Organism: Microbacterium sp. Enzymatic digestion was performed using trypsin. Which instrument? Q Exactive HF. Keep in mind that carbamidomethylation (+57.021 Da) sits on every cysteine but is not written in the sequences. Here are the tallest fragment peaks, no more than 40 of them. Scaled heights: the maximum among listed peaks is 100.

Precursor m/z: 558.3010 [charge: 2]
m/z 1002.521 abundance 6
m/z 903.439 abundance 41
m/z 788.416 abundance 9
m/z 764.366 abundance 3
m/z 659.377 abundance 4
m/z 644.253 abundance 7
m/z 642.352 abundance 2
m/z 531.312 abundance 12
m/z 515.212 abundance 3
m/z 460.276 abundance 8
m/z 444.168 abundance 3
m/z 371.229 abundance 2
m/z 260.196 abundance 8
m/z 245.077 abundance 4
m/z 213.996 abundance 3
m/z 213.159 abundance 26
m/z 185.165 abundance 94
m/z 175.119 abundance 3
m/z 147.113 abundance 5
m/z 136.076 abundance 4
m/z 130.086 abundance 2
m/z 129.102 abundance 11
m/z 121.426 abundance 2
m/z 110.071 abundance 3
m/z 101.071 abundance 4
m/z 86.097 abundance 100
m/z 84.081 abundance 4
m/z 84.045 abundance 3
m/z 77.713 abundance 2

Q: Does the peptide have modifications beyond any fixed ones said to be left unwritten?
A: No reportable modification.

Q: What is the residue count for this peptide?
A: It has 10 residues.

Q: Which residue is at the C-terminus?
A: Lysine (K).

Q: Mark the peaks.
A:
m/z 147.113: y1+
m/z 260.196: y2+
m/z 460.276: y4+
m/z 531.312: y5+
m/z 659.377: y6+
m/z 788.416: y7+
m/z 903.439: y8+
m/z 1002.521: y9+
m/z 213.159: b2+
m/z 129.102: y1-H2O+
m/z 130.086: y1-NH3+
m/z 371.229: y3-H2O+
m/z 642.352: y6-NH3+
m/z 185.165: a2+
m/z 245.077: int. DE
m/z 84.045: imm(E-H2O)
m/z 84.081: imm(K-NH3)
m/z 86.097: imm(L/I)
m/z 101.071: imm(Q)

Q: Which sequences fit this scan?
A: LVDEQAAELK
Reliability: 0.99
Runners-up: -